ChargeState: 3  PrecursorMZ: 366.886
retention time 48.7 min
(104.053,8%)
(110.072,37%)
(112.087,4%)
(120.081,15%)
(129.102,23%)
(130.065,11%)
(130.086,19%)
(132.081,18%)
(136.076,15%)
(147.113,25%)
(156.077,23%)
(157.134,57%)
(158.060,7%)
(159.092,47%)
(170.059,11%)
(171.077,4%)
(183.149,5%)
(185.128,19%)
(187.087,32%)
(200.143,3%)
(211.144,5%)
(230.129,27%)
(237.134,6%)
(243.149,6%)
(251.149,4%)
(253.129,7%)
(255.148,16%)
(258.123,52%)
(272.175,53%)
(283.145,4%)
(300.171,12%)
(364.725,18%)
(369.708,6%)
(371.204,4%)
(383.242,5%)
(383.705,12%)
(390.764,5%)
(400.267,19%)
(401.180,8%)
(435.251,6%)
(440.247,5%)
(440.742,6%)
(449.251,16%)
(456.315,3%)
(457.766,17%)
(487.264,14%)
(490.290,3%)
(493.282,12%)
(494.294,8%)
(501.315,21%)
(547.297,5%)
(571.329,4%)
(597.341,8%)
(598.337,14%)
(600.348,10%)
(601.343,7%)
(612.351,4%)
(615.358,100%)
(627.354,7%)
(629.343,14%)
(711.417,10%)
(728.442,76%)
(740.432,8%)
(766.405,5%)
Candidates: {"LAWINTPRK": "very strong"}
Mods: none | Chemical formula: C51H83N15O12 | Bonds covered: 7 of 8 | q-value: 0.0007 | Residues the ladder does not order: P7-R8
Marked peaks: 147.113 -> y1, 400.267 -> y3, 501.315 -> y4, 615.358 -> y5, 728.442 -> y6, 364.725 -> y6^2+, 457.766 -> y7^2+, 493.282 -> y8^2+, 185.128 -> b2, 598.337 -> b5, 129.102 -> y1-18, 130.086 -> y1-17, 383.242 -> y3-17, 711.417 -> y6-17, 449.251 -> y7-17^2+, 157.134 -> a2, 230.129 -> int. AW-28, 258.123 -> int. AW, 272.175 -> int. WI-28, 300.171 -> int. WI, 112.087 -> immonium R-17, 159.092 -> immonium W

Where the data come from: Organism: Mus musculus. The sample: strain: C57BL/10J; extract: SDS lysate, MED FASP LysC and trypsin digest. The proteins underwent trypsin digestion. For these measurements the instrument was Q Exactive HF and fragmentation was done by HCD.